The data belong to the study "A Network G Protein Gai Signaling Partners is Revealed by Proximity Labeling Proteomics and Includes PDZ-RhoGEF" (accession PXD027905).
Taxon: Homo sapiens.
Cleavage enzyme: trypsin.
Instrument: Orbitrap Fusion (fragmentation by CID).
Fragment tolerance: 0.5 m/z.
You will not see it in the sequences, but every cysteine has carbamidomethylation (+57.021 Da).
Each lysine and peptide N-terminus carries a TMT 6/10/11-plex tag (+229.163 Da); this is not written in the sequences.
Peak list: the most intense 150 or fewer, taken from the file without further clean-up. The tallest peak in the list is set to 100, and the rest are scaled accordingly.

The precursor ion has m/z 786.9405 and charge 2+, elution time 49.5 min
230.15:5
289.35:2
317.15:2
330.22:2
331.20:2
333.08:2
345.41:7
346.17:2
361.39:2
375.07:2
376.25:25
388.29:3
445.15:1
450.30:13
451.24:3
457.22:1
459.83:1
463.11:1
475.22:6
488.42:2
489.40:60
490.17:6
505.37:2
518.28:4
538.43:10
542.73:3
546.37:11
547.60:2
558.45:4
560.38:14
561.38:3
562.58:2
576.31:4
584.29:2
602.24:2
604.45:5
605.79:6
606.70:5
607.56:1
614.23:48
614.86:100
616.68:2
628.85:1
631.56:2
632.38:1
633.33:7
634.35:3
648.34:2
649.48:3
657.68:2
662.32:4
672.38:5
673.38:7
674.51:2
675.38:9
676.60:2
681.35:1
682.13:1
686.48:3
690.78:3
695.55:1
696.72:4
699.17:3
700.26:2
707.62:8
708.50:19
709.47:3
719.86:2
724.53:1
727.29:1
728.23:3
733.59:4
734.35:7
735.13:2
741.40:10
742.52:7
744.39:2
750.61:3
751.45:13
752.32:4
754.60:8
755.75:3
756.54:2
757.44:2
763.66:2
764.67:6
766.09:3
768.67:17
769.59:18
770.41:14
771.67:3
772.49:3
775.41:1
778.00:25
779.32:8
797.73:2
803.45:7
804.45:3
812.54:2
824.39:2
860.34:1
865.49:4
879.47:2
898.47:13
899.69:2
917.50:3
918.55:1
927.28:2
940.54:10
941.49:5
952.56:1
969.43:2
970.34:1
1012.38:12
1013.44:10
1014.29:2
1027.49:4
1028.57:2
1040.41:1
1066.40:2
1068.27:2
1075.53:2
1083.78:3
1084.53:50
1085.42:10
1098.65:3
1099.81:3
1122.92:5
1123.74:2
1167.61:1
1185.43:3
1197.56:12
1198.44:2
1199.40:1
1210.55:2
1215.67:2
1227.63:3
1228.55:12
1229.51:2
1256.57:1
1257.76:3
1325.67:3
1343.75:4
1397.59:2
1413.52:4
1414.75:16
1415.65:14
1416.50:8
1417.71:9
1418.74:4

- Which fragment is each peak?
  [(376.25, "y1 +K"), (489.40, "y2 +I"), (604.45, "y3 +D"), (675.38, "y4 +A"), (803.45, "y5 +Q"), (940.54, "y6 +H"), (1027.49, "y7 +S"), (1098.65, "y8 +A"), (317.15, "b1 +S"), (388.29, "b2 +A"), (475.22, "b3 +S"), (546.37, "b4 +A"), (633.33, "b5 +S"), (898.47, "b7 +HQ"), (1084.53, "b9 +AD"), (1197.56, "b10 +I"), (518.28, "a4"), (778.00, "parent-H2O++"), (634.35, "b5 isotope"), (804.45, "y5 isotope"), (1028.57, "y7 isotope"), (1085.42, "b9 isotope"), (1198.44, "b10 isotope")]

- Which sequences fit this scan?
  1. SASASHQADIK: 99%